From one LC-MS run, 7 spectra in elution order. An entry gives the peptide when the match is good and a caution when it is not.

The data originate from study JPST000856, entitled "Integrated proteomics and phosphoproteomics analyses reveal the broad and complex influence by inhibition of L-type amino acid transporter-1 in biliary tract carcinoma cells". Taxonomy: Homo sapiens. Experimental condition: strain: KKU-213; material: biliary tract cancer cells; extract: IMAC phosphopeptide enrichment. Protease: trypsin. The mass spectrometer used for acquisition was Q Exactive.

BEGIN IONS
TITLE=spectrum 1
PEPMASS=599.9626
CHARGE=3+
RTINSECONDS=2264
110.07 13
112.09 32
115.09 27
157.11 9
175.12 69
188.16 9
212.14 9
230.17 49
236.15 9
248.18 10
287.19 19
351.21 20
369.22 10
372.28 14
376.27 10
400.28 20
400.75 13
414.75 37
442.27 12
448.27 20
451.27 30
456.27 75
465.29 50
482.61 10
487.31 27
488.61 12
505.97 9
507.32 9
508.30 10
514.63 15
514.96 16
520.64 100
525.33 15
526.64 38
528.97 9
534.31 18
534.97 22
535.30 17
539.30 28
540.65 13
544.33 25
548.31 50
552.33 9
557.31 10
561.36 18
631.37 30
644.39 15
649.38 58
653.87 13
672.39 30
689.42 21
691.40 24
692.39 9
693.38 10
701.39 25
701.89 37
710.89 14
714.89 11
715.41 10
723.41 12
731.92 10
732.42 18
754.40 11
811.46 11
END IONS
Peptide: (tmt)-GLSGQRT(ph)PS(ph)PPRR
Assignment confidence: near certain, 99%
Fragment annotation: 112.09 (immonium R-NH3), 157.11 (y1-H2O), 175.12 (y1), 230.17 (whole tag), 287.19 (b1), 351.21 (int(PPR)), 372.28 (a2), 400.28 (b2), 414.75 (b6++), 456.27 (b7-H3PO4++), 487.31 (b3), 507.32 (y4-H2O), 508.30 (y4-NH3), 525.33 (y4), 544.33 (b4), 644.39 (a5), 672.39 (b5), 691.40 (y6-H3PO4), 811.46 (b6-NH3)

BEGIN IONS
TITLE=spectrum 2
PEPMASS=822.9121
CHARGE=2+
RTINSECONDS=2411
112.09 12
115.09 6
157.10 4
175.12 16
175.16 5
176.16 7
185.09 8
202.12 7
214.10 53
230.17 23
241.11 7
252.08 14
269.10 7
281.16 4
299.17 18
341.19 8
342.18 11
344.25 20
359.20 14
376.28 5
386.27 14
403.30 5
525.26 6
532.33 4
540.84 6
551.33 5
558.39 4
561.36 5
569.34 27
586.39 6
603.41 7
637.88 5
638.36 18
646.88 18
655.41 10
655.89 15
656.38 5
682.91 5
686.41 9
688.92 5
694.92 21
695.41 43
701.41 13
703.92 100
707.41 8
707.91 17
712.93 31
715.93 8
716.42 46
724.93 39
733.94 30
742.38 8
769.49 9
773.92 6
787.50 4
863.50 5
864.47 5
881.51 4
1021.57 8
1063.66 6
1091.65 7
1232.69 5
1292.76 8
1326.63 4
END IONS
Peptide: (tmt)-RSLS(ph)RS(ph)PLPSR
Assignment confidence: very likely, 85%
Alternatives: (tmt)-RS(ph)LSRS(ph)PLPSR (long shot, 10%)
The fragments leave the site open.
Fragment annotation (best match): 112.09 (immonium R-NH3), 175.12 (y1), 230.17 (whole tag), 341.19 (y3-H2O), 342.18 (y3-NH3), 359.20 (y3), 386.27 (b1), 551.33 (y5-H2O), 558.39 (a3), 569.34 (y5), 586.39 (b3), 638.36 (y6-H3PO4), 655.41 (b4-H3PO4), 773.92 (p-H3PO4++)

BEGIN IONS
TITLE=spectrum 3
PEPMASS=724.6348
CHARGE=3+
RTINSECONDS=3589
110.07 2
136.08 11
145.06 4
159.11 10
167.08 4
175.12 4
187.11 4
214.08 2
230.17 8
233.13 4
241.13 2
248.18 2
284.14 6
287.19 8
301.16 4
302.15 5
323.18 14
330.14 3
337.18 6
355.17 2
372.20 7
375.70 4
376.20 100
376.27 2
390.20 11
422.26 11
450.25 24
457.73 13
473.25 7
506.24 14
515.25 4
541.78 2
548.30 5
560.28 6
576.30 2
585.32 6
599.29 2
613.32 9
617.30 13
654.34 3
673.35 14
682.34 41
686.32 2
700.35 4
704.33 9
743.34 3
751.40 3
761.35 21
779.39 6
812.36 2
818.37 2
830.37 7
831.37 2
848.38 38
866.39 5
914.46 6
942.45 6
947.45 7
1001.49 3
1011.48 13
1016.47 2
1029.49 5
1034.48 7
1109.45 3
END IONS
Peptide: (tmt)-GYYS(ph)PYSVSGSGSTAGS(ph)R
Assignment confidence: very likely, 95%
Fragment annotation: 136.08 (immonium Y), 145.06 (int(SG)), 159.11 (int(SV-CO)), 175.12 (y1), 187.11 (int(SV)), 230.17 (whole tag), 287.19 (b1), 301.16 (y3-H3PO4), 372.20 (y4-H3PO4), 422.26 (a2), 450.25 (b2), 473.25 (y5-H3PO4), 560.28 (y6-H3PO4), 585.32 (a3), 599.29 (y13-H3PO4++), 613.32 (b3), 617.30 (y7-H3PO4), 682.34 (b4-H3PO4), 704.33 (y8-H3PO4), 761.35 (y9-H3PO4), 779.39 (b5-H3PO4), 848.38 (y10-H3PO4), 942.45 (b6-H3PO4), 947.45 (y11-H3PO4), 1029.49 (b7-H3PO4), 1034.48 (y12-H3PO4), 1109.45 (b7-H2O)

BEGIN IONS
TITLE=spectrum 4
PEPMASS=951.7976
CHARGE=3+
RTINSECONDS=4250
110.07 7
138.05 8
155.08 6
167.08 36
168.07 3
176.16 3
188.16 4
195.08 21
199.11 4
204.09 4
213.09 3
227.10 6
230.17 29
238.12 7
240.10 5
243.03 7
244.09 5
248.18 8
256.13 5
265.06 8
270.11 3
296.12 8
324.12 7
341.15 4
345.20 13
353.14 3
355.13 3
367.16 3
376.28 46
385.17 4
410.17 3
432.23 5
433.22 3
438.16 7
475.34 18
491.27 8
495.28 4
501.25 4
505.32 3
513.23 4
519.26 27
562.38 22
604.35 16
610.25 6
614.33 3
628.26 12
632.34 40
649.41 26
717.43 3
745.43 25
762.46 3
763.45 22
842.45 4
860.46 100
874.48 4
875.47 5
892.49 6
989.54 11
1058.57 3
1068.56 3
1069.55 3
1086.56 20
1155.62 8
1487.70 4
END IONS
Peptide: (tmt)-DSSIIDPGTEQDLPS(ph)PENSSVK(tmt)
Assignment confidence: near certain, 99%
Fragment annotation: 155.08 (int(PG)), 199.11 (int(PE-CO)), 213.09 (int(DP)), 227.10 (int(PE)), 230.17 (whole tag), 238.12 (int(PGT-H2O)), 244.09 (int(QD)), 256.13 (int(PGT)), 265.06 (int(PS(ph))), 270.11 (int(DPG)), 341.15 (int(PEN)), 345.20 (b1), 376.28 (y1), 385.17 (int(PGTE)), 432.23 (b2), 475.34 (y2), 491.27 (a3), 495.28 (y7++), 501.25 (b3-H2O), 513.23 (int(PGTEQ)), 519.26 (b3), 562.38 (y3), 604.35 (a4), 614.33 (b4-H2O), 628.26 (int(PGTEQD)), 632.34 (b4), 649.41 (y4), 717.43 (a5), 745.43 (b5), 763.45 (y5), 842.45 (b6-H2O), 860.46 (b6), 874.48 (y6-H2O), 875.47 (y6-NH3), 892.49 (y6), 989.54 (y7), 1058.57 (y8-H3PO4), 1155.62 (y9-H3PO4), 1487.70 (b12)

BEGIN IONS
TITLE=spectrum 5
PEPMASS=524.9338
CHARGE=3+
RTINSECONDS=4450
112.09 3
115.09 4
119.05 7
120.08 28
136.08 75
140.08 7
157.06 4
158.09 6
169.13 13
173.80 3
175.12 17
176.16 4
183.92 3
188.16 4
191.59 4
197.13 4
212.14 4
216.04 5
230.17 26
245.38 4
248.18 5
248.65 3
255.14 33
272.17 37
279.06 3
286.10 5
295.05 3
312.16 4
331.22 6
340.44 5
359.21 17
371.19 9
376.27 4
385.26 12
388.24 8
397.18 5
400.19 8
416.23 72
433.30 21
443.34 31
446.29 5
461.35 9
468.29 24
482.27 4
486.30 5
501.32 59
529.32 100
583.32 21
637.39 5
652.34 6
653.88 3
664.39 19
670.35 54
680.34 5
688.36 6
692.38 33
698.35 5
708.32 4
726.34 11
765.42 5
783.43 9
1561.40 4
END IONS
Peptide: (tmt)-EGLYLS(ph)DTLPR
Assignment confidence: toss-up, 55%
Alternatives: (tmt)-EGLYLSDT(ph)LPR (toss-up, 45%)
The fragments leave the site open.
Fragment annotation (best match): 112.09 (immonium R-NH3), 136.08 (immonium Y), 158.09 (y1-NH3), 175.12 (y1), 230.17 (whole tag), 255.14 (y2-NH3), 272.17 (y2), 331.22 (a1), 359.21 (b1), 385.26 (y3), 388.24 (a2), 416.23 (b2), 468.29 (y4-H2O), 486.30 (y4), 501.32 (a3), 529.32 (b3), 583.32 (y5-H2O), 664.39 (a4), 670.35 (y6-H3PO4), 692.38 (b4), 783.43 (y7-H3PO4)

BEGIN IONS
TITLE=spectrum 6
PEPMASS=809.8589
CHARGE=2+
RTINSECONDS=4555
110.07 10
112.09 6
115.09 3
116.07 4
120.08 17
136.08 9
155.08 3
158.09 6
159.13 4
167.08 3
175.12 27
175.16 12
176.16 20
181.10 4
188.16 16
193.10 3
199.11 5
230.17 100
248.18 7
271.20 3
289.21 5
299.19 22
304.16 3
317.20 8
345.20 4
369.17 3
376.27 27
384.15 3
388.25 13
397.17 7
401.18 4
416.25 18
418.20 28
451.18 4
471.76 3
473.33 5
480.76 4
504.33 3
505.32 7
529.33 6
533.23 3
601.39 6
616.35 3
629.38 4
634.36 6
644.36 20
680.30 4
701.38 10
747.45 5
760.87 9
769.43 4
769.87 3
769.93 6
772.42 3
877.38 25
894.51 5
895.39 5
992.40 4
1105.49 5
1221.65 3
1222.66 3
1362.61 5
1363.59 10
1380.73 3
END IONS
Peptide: (tmt)-WLDGAS(ph)FDNER
Assignment confidence: near certain, 99%
Fragment annotation: 112.09 (immonium R-NH3), 120.08 (immonium F), 158.09 (y1-NH3), 175.12 (y1), 230.17 (whole tag), 304.16 (y2), 388.25 (a1), 401.18 (y3-NH3), 416.25 (b1), 418.20 (y3), 529.33 (b2), 533.23 (y4), 644.36 (b3), 680.30 (y5), 701.38 (b4), 760.87 (p-H3PO4++), 772.42 (b5), 877.38 (y8-H3PO4), 992.40 (y9-H3PO4), 1105.49 (y10-H3PO4)

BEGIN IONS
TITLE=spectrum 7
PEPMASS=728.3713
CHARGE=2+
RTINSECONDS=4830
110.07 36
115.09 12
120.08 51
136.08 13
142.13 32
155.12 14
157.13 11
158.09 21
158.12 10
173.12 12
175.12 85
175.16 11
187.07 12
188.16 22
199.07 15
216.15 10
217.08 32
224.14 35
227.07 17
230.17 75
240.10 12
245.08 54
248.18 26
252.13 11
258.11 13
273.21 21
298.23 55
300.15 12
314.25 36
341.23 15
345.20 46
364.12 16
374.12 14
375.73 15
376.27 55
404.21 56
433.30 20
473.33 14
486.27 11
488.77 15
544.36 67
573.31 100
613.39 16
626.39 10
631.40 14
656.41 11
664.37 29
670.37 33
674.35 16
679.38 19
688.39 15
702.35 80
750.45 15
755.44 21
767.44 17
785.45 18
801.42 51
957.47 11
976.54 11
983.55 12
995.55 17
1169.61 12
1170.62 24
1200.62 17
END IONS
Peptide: (tmt)-DIDEVSS(ph)LLR
Assignment confidence: likely, 75%
Alternatives: (tmt)-DIDEVS(ph)SLLR (long shot, 25%)
The fragments leave the site open.
Fragment annotation (best match): 158.09 (y1-NH3), 175.12 (y1), 230.17 (whole tag), 345.20 (b1), 573.31 (b3), 656.41 (y6-H3PO4), 674.35 (a4), 679.38 (p-H3PO4++), 702.35 (b4), 785.45 (y7-H3PO4), 801.42 (b5), 957.47 (b7-H3PO4)